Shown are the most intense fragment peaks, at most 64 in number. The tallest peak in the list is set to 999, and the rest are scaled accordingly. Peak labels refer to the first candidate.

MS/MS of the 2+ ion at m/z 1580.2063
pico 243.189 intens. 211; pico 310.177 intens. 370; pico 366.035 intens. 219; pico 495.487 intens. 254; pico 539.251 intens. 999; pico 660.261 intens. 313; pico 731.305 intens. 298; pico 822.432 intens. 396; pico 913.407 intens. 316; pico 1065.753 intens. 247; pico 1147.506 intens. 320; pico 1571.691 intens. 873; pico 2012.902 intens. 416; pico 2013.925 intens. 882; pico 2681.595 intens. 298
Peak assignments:
310.177 → y2+
539.251 → y4+
660.261 → b5+
731.305 → b6+
822.432 → y7+
913.407 → b8-H2O+
1147.506 → b10+
1571.691 → p-NH3++
2012.902 → y19+
Top candidate: EYTEHASITDGGNETSASEMVQALVNDYK
ID confidence: 60%
Measured neutral mass: 3158.398 Da

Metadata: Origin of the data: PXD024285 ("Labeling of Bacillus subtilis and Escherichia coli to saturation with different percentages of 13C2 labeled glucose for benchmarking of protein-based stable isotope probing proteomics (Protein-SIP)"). The study's record names Escherichia coli and Bacillus subtilis subsp. subtilis 6051-HGW. Cell pellets lysed in SDS/DTT buffer at 95 °C, FASP tryptic digestion; 400-800 ng peptides on C18 precolumn and 50 cm PepMap C18 column, 140 min gradient, Q Exactive Plus, MS1 resolution 70,000, data-dependent MS/MS. Experimental condition: strain: ATCC 6051; material: cells; medium: Bacillus minimal medium with glucose; treatment: glucose-2-13C labeling; dose: 0% 13C2 glucose (natural abundance). Peptides were produced with trypsin as the protease. The peptide ions were fragmented by HCD; the mass spectrometer was Q Exactive Plus.